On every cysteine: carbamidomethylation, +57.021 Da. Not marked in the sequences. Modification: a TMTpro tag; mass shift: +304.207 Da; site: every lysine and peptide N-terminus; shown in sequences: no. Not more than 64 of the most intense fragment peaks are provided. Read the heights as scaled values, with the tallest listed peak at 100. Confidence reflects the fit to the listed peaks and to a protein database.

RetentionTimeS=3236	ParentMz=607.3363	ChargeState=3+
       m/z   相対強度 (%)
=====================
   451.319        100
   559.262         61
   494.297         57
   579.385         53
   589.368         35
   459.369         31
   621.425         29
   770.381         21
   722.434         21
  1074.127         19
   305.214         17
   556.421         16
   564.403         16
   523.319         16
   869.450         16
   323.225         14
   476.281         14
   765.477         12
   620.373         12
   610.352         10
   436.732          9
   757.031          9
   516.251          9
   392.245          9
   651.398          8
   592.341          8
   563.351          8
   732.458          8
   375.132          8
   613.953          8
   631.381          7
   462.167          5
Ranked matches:
  FASCVDASGGLK	0.99
Theoretical neutral mass: 1818.9795 Da; Error: +4.1 ppm; Share of listed intensity explained: 39%; Bond coverage: 8 of 11; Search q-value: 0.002; Protein match: RNA-binding protein 12B (RBM12B, Q8IXT5); Location: 201-212; Species: Homo sapiens; Precursor neutral mass: 1818.987 Da; Residues whose order the peaks leave open: F1-A2, D6-A7, S8-G9
Identified fragments:
| m/z | ion |
|---|---|
| 305.21 | tag ion |
| 375.13 | int. CVD |
| 451.32 | y1 |
| 462.17 | int. SCVD |
| 523.32 | b2 |
| 564.40 | y2 |
| 592.34 | b3-H2O |
| 610.35 | b3 |
| 621.43 | y3 |
| 765.48 | y5 |
| 770.38 | b4 |
| 869.45 | b5 |

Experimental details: Sample origin: Homo sapiens. Sample details: run type: fraction series; extract: whole proteome (no phospho-enrichment); tmt channels: vehicle (DMSO) or ALK inhibitor (AL1), monoculture or coculture with fibroblasts, 4 replicates each; fraction: 18. Digested with trypsin. The measurements were made on Q Exactive.